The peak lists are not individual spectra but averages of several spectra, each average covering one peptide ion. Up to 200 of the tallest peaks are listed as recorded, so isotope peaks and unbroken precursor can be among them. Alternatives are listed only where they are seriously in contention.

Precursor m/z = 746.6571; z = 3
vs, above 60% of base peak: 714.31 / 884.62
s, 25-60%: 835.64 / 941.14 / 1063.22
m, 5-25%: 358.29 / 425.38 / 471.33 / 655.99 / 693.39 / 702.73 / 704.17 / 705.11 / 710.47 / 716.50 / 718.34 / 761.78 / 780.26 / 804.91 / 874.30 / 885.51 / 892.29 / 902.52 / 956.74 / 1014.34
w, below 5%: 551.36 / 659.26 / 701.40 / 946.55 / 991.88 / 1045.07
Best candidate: IDELNMNLS[Phospho]INDEDMHVR 0.90
PTMs: phosphorylation on S9
Monoisotopic mass: 2236.9494 Da
Explained intensity: 76%
Cleavages seen: 4 of 17
Order taken from the database: D2-E3, N5-M6, N7-R18
Fragment matches: b3 = 358.29, b4 = 471.33, y11-H3PO4++ = 655.99, prec-H3PO4+++ = 714.31, b6 = 716.50, y12++ = 761.78, y14-H3PO4++ = 835.64, y14++ = 884.62, y15-H3PO4++ = 892.29, y15++ = 941.14, y16-H3PO4++ = 956.74, y17-H3PO4++ = 1014.34, y17++ = 1063.22

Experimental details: The biological material was derived from Plasmodium falciparum. Peptides were fragmented with CID. Low-resolution MS/MS; allow 0.5 m/z on fragment masses.